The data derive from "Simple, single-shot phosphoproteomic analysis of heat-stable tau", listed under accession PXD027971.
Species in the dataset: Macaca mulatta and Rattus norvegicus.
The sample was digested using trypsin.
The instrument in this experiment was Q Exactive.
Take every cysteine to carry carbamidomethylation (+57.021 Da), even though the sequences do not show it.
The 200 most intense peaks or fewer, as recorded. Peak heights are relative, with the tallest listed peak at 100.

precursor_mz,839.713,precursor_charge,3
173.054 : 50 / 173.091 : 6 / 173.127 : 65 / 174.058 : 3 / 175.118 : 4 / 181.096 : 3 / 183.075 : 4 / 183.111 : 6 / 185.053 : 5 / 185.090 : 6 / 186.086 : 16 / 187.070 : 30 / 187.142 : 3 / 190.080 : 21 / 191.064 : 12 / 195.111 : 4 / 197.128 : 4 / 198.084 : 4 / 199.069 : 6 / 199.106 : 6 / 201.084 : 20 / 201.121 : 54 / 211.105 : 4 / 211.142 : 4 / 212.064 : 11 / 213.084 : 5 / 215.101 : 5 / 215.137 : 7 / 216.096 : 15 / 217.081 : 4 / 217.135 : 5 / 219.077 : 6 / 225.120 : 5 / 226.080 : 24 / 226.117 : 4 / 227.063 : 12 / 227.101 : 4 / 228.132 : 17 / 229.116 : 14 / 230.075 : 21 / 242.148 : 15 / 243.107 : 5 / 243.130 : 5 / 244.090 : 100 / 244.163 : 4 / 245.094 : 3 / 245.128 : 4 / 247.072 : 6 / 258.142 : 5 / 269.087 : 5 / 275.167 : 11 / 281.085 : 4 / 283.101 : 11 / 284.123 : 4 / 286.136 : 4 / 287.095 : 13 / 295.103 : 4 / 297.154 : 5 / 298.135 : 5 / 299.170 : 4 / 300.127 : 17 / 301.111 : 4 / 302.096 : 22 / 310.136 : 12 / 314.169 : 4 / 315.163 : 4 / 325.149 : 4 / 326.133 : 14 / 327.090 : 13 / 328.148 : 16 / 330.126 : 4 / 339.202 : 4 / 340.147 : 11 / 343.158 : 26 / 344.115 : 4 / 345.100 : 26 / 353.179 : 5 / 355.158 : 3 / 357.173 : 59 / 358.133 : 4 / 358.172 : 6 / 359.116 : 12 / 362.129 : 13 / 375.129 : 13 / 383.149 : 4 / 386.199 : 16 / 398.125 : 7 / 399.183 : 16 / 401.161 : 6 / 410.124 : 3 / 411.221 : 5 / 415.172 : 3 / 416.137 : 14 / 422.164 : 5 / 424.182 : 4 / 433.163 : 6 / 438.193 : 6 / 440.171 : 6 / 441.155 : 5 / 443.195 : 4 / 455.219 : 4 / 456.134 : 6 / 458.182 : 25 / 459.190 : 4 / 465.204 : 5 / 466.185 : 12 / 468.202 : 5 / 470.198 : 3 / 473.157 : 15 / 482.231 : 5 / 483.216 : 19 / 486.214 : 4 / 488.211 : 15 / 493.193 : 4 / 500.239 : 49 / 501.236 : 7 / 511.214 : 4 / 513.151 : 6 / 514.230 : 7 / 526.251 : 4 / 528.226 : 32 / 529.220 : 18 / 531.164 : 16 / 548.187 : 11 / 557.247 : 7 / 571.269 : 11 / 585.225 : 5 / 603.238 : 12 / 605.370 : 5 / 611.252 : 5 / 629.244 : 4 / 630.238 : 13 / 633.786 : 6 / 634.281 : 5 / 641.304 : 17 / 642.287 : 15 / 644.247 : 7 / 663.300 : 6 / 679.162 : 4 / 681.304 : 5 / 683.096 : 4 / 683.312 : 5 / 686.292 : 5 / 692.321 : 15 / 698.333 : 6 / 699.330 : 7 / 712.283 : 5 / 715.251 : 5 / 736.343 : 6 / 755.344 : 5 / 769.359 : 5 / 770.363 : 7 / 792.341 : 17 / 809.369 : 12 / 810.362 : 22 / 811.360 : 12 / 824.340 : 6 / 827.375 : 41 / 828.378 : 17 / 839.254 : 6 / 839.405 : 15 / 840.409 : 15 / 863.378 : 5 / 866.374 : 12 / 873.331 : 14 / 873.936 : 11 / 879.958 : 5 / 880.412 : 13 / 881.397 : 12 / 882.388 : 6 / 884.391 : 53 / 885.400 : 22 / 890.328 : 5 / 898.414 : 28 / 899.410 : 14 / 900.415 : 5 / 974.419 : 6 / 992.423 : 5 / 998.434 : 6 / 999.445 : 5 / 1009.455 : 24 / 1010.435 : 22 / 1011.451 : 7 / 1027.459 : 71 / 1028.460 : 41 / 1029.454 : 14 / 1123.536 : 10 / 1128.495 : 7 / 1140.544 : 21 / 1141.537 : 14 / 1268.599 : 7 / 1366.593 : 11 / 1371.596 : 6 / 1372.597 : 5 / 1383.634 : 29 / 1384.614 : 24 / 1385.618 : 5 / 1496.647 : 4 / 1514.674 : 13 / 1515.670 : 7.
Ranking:
  SLGQNPTEAELQDMINEVDADGNG (very high, 99%)
Calculated monoisotopic mass: 2516.0973 Da | Bond coverage: 17 of 23 | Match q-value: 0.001 | Neutral mass: 2516.117 Da | Specificity: one end was not made by the enzyme
Peak identities: 190.080 = y2 +NG; 362.129 = y4 +DG; 433.163 = y5 +A; 548.187 = y6 +D; 890.328 = y9 +NEV; 201.121 = b2 +SL; 258.142 = b3 +G; 386.199 = b4 +Q; 500.239 = b5 +N; 698.333 = b7 +PT; 827.375 = b8 +E; 898.414 = b9 +A; 1027.459 = b10 +E; 1140.544 = b11 +L; 1268.599 = b12 +Q; 1383.634 = b13 +D; 1514.674 = b14 +M; 173.054 = y2-NH3; 230.075 = y3-NH3; 344.115 = y4-H2O; 345.100 = y4-NH3; 416.137 = y5-NH3; 531.164 = y6-NH3; 629.244 = y7-H2O; 630.238 = y7-NH3; 183.111 = b2-H2O; 482.231 = b5-H2O; 483.216 = b5-NH3; 681.304 = b7-NH3; 809.369 = b8-H2O; 810.362 = b8-NH3; 880.412 = b9-H2O; 881.397 = b9-NH3; 1009.455 = b10-H2O; 1010.435 = b10-NH3; 1123.536 = b11-NH3; 1366.593 = b13-NH3; 1496.647 = b14-H2O; 173.127 = a2; 173.091 = int. EA-CO; 181.096 = int. PT-H2O; 183.075 = int. EA-H2O; 186.086 = int. GQ; 187.070 = int. DA; 199.106 = int. PT; 201.084 = int. EA; 211.105 = int. EV-H2O; 215.101 = int. VD; 215.137 = int. EL-CO; 216.096 = int. QD-CO; 217.135 = int. MI-CO; 219.077 = int. DM-CO; 225.120 = int. EL-H2O; 228.132 = int. IN; 229.116 = int. EV; 242.148 = int. LQ; 243.107 = int. QN; 243.130 = int. EL; 244.090 = int. QD; 245.128 = int. MI; 247.072 = int. DM; 286.136 = int. VDA; 287.095 = int. DGN; 299.170 = int. LGQ; 300.127 = int. GQN; 302.096 = int. DAD; 310.136 = int. PTE-H2O; 314.169 = int. AEL; 325.149 = int. NEV-H2O; 328.148 = int. PTE; 330.126 = int. EAE; 343.158 = int. NEV; 357.173 = int. LQD; 358.133 = int. ADGN; 359.116 = int. DADG; 375.129 = int. QDM; 399.183 = int. PTEA; 401.161 = int. VDAD; 458.182 = int. NEVD; 486.214 = int. ELQD; 488.211 = int. LQDM; 528.226 = int. PTEAE; 641.304 = int. PTEAEL; 174.058 = y2-NH3 iso1; 245.094 = int. QD iso1; 811.360 = b8-NH3 iso1; 828.378 = b8 iso1; 899.410 = b9 iso1; 900.415 = b9 iso2; 1028.460 = b10 iso1; 1029.454 = b10 iso2; 1515.670 = b14 iso1